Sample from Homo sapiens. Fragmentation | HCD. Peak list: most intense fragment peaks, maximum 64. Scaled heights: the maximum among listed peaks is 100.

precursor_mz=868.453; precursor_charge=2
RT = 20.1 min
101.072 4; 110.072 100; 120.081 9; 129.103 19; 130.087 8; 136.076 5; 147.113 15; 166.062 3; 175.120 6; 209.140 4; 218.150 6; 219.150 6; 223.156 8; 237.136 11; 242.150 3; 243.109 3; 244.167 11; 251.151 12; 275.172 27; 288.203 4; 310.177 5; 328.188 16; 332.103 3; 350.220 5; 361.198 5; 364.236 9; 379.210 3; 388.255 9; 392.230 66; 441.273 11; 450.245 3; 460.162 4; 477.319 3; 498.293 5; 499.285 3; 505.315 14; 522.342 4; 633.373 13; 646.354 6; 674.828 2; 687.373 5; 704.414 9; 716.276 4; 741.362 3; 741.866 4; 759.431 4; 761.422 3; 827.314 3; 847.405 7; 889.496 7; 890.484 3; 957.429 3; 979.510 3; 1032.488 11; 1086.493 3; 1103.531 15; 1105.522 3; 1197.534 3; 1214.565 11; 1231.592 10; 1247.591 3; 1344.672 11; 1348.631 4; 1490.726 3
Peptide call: [Acetyl]-IVHIQAGQC[Carbamidomethyl]GNQIGAK 50%; [Acetyl]-IVHLQAGQC[Carbamidomethyl]GNQIGAK 50%
These differ only by I and L, which have the same mass.
Measured neutral mass: 1734.891 Da
Assigned peaks for the first candidate: y1+ (147.11); y2+ (218.15); y3+ (275.17); y4+ (388.26); y7+ (687.37); y8+ (847.41); y10+ (1032.49); y11+ (1103.53); y12+ (1231.59); y13+ (1344.67); y14++ (741.36); b3+ (392.23); b4+ (505.32); b5+ (633.37); b6+ (704.41); b7+ (761.42); b8+ (889.50); b12+ (1348.63); b12++ (674.83); y1-H2O+ (129.10); y1-NH3+ (130.09); y5-NH3+ (499.29); y11-NH3+ (1086.49); y12-NH3+ (1214.57); a3+ (364.24); a4+ (477.32); internal-VH-CO (209.14); internal-HI-CO (223.16); internal-VH (237.14); internal-IQ (242.15); internal-NQ (243.11); internal-HI (251.15); internal-C[Carbamidomethyl]GN (332.10); internal-VHI (350.22); internal-HIQ (379.21); internal-HIQA (450.25); internal-QC[Carbamidomethyl]GN (460.16); Imm-Q (101.07); Imm-H (110.07); y14++ 13C (741.87)